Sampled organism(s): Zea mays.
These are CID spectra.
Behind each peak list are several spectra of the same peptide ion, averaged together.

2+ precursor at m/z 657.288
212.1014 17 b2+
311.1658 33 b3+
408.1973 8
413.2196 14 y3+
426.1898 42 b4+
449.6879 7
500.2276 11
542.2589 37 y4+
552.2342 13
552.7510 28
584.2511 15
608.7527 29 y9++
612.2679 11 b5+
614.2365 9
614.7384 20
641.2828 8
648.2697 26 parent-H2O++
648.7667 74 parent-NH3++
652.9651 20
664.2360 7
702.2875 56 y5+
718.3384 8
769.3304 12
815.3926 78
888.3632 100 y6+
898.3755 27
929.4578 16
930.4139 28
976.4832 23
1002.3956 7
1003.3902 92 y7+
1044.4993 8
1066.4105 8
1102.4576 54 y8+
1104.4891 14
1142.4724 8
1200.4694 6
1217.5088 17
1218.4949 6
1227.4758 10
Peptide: PNVDWC(cam)ETHR (0.99)
PTMs: carbamidomethylation on C6
Theoretical neutral mass: 1312.5619 Da
Cleavages seen: 7 of 9
Order not fixed by the main ion series: T8-R10